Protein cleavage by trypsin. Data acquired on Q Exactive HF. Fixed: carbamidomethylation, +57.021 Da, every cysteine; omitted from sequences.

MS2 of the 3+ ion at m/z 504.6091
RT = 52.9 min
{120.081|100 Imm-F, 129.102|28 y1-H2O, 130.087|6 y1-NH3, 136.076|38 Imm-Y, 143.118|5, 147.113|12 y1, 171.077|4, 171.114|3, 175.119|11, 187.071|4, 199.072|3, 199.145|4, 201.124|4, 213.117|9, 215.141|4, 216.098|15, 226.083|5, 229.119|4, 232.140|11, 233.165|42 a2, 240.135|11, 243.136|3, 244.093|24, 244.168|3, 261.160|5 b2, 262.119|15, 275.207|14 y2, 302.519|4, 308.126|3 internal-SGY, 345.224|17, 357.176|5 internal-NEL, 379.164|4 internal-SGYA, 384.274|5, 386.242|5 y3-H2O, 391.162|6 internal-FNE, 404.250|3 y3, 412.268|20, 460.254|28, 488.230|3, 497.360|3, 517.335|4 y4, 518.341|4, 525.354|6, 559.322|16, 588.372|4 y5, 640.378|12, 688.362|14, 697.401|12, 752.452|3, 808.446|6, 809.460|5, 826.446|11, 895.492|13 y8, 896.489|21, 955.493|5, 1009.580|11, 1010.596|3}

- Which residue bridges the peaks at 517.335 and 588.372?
  The gap equals 71.037 and corresponds to alanine (A), which has a residue mass of 71.037.

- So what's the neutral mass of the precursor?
  1510.805 Da, obtained as 3 × (m/z − 1.00728).

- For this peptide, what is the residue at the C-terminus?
  That is lysine (K).

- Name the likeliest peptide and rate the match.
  {"LFNELSGYAIEKK": "very strong"}

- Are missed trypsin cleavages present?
  1 left uncut: after K12.